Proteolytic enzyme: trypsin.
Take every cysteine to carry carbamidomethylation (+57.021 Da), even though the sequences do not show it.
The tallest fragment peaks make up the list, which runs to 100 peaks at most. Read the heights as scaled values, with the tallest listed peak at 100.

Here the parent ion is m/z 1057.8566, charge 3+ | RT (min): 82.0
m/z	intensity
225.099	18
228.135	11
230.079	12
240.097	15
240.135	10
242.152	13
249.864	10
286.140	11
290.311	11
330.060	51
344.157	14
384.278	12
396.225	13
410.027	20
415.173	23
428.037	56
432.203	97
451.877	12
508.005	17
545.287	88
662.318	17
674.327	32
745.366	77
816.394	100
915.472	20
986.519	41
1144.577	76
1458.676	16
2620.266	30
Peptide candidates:
1) LVATQYHQADNMTDALAALSAAVAAELPCR [0.90]
Modifications: only the fixed ones; Calculated monoisotopic mass: 3170.5489 Da; Bond coverage: 8 of 29; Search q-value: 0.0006; Neutral mass: 3170.548 Da; Residues whose order the peaks leave open: L1-L19, S20-A21, P28-R30
Fragment ions: internal-DN 230.079, internal-AAV 242.152, y3-NH3+ 415.173, y3+ 432.203, y4+ 545.287, y5+ 674.327, y6+ 745.366, y7+ 816.394, y8+ 915.472, y9+ 986.519, y11+ 1144.577